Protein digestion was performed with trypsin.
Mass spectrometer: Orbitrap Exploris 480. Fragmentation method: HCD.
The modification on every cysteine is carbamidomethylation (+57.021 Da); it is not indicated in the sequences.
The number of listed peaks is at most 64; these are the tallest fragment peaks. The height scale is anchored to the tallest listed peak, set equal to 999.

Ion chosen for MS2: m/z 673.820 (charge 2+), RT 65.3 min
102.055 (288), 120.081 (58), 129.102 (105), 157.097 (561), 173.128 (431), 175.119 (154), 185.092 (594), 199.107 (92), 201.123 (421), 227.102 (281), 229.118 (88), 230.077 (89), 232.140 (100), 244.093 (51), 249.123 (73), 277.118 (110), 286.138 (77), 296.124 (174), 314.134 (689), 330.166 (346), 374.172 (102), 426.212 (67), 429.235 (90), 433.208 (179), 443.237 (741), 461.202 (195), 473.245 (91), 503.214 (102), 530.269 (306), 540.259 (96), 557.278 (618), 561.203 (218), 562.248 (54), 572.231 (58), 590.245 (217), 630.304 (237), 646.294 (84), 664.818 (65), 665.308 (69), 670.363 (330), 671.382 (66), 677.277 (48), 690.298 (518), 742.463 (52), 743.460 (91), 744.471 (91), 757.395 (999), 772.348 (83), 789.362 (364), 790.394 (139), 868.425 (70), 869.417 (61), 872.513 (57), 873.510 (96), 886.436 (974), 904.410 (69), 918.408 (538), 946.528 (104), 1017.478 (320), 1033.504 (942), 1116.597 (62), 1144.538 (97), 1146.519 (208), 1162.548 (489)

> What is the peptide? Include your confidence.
{"SPEFESLNPNGR": "secure"}

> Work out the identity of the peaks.
102.055: immonium E
120.081: immonium F
157.097: a2
175.119: y1
185.092: b2
199.107: int PE-CO
227.102: int PE
232.140: y2
249.123: int EF-CO
277.118: int EF
286.138: a3
296.124: b3-H2O
314.134: b3
374.172: int PEF
426.212: y4-NH3
433.208: a4
443.237: y4
461.202: b4
503.214: int PEFE
557.278: y5
562.248: a5
572.231: b5-H2O
590.245: b5
630.304: y11++
664.818: parent-H2O++
665.308: parent-NH3++
670.363: y6
677.277: b6
757.395: y7
772.348: b7-H2O
868.425: y8-H2O
869.417: y8-NH3
886.436: y8
904.410: b8
1033.504: y9
1144.538: y10-H2O
1162.548: y10
Further peaks fit a co-eluting peptide: SLEVEVCGPGSGR [z=2] - b2 201.123, b3 330.166, b4 429.235, y5 473.245, y6 530.269, y7 690.298, y8 789.362, y9 918.408, y10 1017.478, y11 1146.519